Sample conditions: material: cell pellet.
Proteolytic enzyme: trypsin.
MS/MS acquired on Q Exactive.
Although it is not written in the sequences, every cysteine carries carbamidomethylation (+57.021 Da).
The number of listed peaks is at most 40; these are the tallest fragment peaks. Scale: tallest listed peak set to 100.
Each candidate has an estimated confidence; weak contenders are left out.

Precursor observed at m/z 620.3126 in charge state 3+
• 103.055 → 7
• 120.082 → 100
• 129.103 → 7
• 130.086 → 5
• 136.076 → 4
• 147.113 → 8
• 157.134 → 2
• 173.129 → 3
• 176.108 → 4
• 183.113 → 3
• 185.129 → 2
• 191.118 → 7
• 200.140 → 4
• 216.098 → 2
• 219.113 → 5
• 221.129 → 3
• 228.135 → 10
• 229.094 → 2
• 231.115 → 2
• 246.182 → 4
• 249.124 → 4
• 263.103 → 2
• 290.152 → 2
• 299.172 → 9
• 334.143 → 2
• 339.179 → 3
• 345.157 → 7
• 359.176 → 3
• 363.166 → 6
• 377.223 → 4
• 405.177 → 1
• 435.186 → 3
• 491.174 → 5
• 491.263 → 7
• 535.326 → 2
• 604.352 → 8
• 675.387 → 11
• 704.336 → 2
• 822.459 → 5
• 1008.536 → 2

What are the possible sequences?
FTNLNNFDAFAINMVK
Confidence: 0.99

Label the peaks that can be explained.
120.082	imm. F
675.387	y(6)
228.135	internal-NL
299.172	internal-AIN
604.352	y(5)
147.113	y(1)
491.263	y(4)
129.103	y(1)-18
191.118	internal-AF-28
345.157	b(3)-18
363.166	b(3)
822.459	y(7)
130.086	y(1)-17
219.113	internal-AF
200.140	internal-NL-28
377.223	y(3)
246.182	y(2)
249.124	b(2)
221.129	a(2)
359.176	internal-INM
229.094	internal-NN
157.134	internal-AI-28
216.098	internal-TN
704.336	b(6)
185.129	internal-AI
334.143	internal-FDA
231.115	b(2)-18
263.103	internal-FD
290.152	internal-AFA
405.177	internal-DAFA

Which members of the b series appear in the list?
b2, b3 and b6.

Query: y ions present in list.
y1, y2, y3, y4, y5, y6 and y7.

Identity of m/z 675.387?
The peak at m/z 675.387 is the ion y(6), which here means the last 6 residues (AINMVK), charge 1+.